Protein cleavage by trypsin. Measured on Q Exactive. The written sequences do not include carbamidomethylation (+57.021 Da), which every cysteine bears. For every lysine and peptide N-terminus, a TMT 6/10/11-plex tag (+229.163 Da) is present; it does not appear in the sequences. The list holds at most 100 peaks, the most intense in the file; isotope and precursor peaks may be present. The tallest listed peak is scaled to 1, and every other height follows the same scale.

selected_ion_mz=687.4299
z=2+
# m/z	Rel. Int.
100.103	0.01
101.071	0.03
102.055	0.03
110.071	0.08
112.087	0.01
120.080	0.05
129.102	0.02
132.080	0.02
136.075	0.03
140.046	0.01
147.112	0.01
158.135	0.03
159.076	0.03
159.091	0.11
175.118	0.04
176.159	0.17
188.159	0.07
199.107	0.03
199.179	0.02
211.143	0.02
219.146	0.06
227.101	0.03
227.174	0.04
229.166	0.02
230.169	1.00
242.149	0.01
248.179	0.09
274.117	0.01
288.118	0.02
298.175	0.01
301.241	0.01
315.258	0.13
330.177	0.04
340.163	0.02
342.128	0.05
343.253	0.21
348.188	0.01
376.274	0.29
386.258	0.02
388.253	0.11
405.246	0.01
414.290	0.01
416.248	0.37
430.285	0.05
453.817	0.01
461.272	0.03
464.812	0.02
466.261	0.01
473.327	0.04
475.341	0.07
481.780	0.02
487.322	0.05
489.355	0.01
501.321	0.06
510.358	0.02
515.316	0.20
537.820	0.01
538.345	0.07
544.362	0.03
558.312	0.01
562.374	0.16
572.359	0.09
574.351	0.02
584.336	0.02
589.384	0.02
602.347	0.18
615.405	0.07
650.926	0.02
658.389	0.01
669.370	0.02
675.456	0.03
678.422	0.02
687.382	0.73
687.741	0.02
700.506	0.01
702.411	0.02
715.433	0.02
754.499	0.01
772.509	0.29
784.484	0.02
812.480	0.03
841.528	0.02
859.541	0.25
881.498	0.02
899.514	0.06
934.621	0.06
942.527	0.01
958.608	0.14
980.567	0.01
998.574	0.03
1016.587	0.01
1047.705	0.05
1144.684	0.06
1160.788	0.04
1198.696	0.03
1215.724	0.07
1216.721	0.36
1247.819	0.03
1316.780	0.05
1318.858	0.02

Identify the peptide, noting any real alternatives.
  WVSPLSVK (confidence 99%)

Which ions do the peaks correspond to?
y1: 376.274
y2: 475.341
y3: 562.374
y4: 675.456
y5: 772.509
y6: 859.541
y7: 958.608
b1: 416.248
b2: 515.316
b3: 602.347
b5: 812.480
b6: 899.514
b7: 998.574
y3-H2O: 544.362
y5-H2O: 754.499
y6-H2O: 841.528
b3-H2O: 584.336
b6-H2O: 881.498
b7-H2O: 980.567
a1: 388.253
a2: 487.322
a3: 574.351
a5: 784.484
precursor-H2O²⁺: 678.422
internal SPL: 298.175
immonium W: 159.091
cleaved tag: 230.169

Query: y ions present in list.
y1, y2, y3, y4, y5, y6 and y7.

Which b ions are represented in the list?
b1, b2, b3, b5, b6 and b7.